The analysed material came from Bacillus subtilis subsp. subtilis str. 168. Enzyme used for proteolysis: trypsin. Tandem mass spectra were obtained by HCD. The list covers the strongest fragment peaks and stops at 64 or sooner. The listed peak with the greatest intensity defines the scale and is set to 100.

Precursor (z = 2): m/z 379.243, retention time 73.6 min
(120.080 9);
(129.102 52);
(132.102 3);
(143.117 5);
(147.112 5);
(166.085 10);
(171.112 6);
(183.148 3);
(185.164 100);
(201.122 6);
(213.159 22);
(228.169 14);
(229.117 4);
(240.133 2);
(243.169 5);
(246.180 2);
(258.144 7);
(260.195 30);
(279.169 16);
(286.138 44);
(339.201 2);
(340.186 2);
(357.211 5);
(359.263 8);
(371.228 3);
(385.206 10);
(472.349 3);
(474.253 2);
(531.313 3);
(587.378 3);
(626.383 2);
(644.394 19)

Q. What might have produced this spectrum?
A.
* IGDIVKI (prob. 0.99)

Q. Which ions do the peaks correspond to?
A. 132.102 = y1+ +I | 260.195 = y2+ +K | 359.263 = y3+ +V | 472.349 = y4+ +I | 587.378 = y5+ +D | 644.394 = y6+ +G | 171.112 = b2+ +IG | 286.138 = b3+ +D | 626.383 = b6+ +IVK | 243.169 = y2-NH3+ | 143.117 = a2+ | 258.144 = a3+ | 385.206 = int. GDIV

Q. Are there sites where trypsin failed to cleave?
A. 1, after K6.